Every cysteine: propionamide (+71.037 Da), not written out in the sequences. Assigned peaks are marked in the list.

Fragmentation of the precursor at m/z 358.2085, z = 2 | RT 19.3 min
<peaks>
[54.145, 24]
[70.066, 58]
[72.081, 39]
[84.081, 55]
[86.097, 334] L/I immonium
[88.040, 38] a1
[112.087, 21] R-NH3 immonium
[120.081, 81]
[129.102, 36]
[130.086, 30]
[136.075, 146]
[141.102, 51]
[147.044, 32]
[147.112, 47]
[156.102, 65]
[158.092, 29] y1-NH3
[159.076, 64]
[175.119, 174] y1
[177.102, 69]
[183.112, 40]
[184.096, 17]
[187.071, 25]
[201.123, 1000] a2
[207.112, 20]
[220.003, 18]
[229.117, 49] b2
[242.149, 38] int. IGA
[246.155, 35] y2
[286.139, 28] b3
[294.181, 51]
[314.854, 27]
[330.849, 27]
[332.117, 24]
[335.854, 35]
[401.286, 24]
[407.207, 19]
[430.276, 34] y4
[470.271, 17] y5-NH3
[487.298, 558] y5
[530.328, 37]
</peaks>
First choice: DIGAIAR (confidence 0.80)
Precursor neutral mass: 714.402 Da

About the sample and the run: The specimen is from Homo sapiens. Sample conditions: material: brain tissue, Brodmann area 39; extract: sarkosyl-insoluble fraction; clinical group: Pick's disease. Digested with trypsin. Instrument: Q Exactive HF; fragmentation: HCD.